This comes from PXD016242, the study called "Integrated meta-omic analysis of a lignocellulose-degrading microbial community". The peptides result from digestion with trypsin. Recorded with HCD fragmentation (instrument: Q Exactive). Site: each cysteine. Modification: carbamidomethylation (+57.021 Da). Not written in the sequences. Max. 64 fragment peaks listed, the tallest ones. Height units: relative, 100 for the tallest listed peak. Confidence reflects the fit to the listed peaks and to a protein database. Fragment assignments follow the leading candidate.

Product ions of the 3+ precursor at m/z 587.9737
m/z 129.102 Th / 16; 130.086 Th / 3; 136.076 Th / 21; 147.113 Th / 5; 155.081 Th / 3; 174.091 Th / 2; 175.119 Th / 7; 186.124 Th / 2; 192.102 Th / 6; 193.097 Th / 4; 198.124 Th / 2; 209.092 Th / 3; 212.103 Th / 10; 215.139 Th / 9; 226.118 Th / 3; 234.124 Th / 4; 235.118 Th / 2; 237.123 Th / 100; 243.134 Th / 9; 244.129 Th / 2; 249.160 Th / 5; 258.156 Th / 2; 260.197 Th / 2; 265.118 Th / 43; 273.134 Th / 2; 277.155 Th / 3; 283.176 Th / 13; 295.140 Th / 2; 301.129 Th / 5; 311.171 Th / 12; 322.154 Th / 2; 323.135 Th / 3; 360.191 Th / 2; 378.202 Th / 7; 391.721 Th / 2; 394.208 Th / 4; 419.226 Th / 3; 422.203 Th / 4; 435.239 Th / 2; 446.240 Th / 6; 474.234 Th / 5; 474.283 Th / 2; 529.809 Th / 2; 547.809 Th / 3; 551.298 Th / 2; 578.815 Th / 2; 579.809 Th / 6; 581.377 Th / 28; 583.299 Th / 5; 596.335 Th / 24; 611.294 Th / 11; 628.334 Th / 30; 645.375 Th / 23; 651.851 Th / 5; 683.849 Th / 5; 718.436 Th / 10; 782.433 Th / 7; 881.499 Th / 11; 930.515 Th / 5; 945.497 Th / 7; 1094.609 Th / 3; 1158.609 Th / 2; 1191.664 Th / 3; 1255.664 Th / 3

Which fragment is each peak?
175.119 [y1 +R]; 322.154 [y2 +M[+15.9949]]; 435.239 [y3 +I]; 645.375 [y5 +PL]; 782.433 [y6 +H]; 391.721 [y6(2+)]; 945.497 [y7 +Y]; 551.298 [y9(2+) +GV]; 1158.609 [y10 +G]; 579.809 [y10(2+)]; 1255.664 [y11 +P]; 628.334 [y11(2+)]; 265.118 [b2 +TY]; 378.202 [b3 +L]; 258.156 [y2-CH4SO]; 581.377 [y5-CH4SO]; 718.436 [y6-CH4SO]; 881.499 [y7-CH4SO]; 1094.609 [y10-CH4SO]; 547.809 [y10-CH4SO(2+)]; 1191.664 [y11-CH4SO]; 596.335 [y11-CH4SO(2+)]; 683.849 [y12-H2O(2+)]; 360.191 [b3-H2O]; 237.123 [a2]; 155.081 [internal-PG]; 212.103 [internal-PGG]; 215.139 [internal-LE-CO]; 235.118 [internal-HP]; 243.134 [internal-LE]; 249.160 [internal-YL-CO]; 273.134 [internal-YH-CO]; 277.155 [internal-YL]; 301.129 [internal-YH]; 311.171 [internal-PGGV]; 474.234 [internal-PGGVY]; 611.294 [internal-PGGVYH]; 136.076 [imm Y]

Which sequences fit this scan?
1) TYLEPGGVYHPLIM[+15.9949]R	0.99

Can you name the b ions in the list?
b2 and b3.

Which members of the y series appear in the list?
y1, y2, y3, y5, y6, y7, y9, y10 and y11.